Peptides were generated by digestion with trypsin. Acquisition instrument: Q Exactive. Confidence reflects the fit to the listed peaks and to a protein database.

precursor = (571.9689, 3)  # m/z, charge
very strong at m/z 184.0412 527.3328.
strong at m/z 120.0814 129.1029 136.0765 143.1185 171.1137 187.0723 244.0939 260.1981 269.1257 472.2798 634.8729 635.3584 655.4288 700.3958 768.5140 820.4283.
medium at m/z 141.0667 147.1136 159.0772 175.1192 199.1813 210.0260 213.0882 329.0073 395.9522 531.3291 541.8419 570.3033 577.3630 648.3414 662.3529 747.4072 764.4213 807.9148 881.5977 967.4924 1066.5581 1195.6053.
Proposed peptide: ADGAMDASNLLKPALAR
ID confidence: 99%
Other possibilities: n/a
Mods: none
Calculated monoisotopic mass: 1712.8880 Da
Mass error: -1.8 ppm
Observed mass: 1712.885 Da
Stretches of unproven order: A1-D2, S8-N9, P13-A16
Peak identities: 159.0772 (a2), 175.1192 (y1), 187.0723 (b2), 244.0939 (b3), 527.3328 (y5), 541.8419 (y10²⁺), 577.3630 (y11²⁺), 634.8729 (y12²⁺), 655.4288 (y6), 700.3958 (y13²⁺), 764.4213 (y15²⁺), 768.5140 (y7), 881.5977 (y8)